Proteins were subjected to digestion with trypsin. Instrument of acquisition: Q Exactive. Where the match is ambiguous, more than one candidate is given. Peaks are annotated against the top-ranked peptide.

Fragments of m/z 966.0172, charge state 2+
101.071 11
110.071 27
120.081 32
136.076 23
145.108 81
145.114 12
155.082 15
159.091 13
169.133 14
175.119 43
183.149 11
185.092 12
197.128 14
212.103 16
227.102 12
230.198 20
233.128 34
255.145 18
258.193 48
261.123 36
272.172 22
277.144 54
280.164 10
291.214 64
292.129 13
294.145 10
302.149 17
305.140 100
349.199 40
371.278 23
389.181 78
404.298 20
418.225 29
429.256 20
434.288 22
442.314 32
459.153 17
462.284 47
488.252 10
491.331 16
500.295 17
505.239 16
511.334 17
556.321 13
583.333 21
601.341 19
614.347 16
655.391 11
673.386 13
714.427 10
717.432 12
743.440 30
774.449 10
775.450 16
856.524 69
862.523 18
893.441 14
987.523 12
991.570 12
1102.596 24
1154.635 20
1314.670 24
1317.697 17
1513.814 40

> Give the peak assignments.
305.14 (b1), 145.11 (tag ion), 277.14 (a1), 175.12 (y1), 1513.81 (y12), 418.23 (b2), 110.07 (imm H), 136.08 (imm Y), 272.17 (y2), 1154.64 (y9), 255.15 (y2-NH3), 862.52 (y7), 1317.70 (y10), 614.35 (b4), 991.57 (y8), 101.07 (imm Q)

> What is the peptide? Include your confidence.
[iTRAQ4plex]-C[Carbamidomethyl]LPVYYEQLVLHPR, 0.99

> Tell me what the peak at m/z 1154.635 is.
The identity of the m/z 1154.635 peak is y9: the last 9 residues (YEQLVLHPR), charge 1+.

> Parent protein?
Protein-tyrosine sulfotransferase 2 (Tpst2, O88856), residues 232 to 245.

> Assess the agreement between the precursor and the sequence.
Calculated m/z 966.0201 implies an error of -3.0 ppm.

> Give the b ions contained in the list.
b1, b2 and b4.